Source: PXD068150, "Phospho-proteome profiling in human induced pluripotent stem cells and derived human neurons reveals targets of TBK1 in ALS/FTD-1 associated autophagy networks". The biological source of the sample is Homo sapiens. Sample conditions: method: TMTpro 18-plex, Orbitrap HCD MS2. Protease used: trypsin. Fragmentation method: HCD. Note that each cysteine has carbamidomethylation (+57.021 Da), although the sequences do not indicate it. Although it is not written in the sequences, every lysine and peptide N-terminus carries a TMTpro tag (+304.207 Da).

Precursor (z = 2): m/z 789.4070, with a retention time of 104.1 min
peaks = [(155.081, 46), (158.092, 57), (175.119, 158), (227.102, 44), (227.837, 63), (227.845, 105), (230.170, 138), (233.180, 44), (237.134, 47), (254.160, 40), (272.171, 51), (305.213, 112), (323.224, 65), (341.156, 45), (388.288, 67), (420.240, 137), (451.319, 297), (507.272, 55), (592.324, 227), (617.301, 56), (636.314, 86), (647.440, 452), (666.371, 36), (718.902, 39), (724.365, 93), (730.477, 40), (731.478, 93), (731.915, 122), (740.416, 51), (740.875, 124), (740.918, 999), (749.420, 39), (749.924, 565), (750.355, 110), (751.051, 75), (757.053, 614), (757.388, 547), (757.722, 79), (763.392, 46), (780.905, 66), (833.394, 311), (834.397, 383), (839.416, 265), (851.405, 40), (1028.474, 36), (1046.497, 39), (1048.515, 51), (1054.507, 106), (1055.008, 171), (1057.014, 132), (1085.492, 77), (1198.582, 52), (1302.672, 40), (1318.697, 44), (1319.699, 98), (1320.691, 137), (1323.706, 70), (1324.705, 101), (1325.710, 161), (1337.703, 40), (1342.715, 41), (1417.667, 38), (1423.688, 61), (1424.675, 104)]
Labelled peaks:
tag ion	305.213
b1+	420.240
y1+	451.319
b2+	507.272
b3+	636.314
y3+	647.440
y4-H3PO4+	730.477
precursor-H3PO4++	740.416
b4+	750.355
b5-H3PO4+	833.394
y6-NH3+	1054.507
Suggested sequence: DSENT(ph)PVK (prob. 99%)
Theoretical neutral mass: 1576.7995 Da | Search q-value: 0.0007 | Protein: SWI/SNF complex subunit SMARCC1 (SMARCC1, Q92922) | Residues: 394-401 | Residues whose order the peaks leave open: P6-V7